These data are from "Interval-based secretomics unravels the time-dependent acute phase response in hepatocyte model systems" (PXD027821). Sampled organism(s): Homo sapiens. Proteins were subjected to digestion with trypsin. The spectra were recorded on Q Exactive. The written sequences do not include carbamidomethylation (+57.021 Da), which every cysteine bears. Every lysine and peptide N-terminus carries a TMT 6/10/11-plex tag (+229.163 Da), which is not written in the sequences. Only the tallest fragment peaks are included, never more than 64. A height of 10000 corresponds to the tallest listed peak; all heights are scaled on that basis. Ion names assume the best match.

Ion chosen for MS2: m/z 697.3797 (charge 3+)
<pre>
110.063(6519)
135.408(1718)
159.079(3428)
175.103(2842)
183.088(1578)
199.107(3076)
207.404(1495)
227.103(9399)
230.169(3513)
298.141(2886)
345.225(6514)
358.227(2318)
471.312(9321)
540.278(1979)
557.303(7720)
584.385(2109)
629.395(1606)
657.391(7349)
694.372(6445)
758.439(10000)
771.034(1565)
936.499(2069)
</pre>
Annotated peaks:
345.225  y3+ +AVR
557.303  y5+ +PD
936.499  y8+ +IEH
358.227  b2+ +AG
471.312  b3+ +L
657.391  b4+ +W
758.439  b5+ +T
540.278  y5-NH3+
629.395  a4+
199.107  int TP
227.103  int PE
298.141  int PEA
230.169  intact tag
Proposed sequence: AGLWTPEAVIEHPDAVR (confidence 99%)
PTMs: only the fixed ones | Molecular formula: C92[13C]4H149N24[15N]O27 | Precursor error: +0.6 ppm | Share of listed intensity explained: 71% | Backbone bonds with an ion: 7 of 16 | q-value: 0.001 | Protein: S-methylmethionine--homocysteine S-methyltransferase BHMT2 (BHMT2, Q9H2M3) | Residues: 41-57 | Taxon: Homo sapiens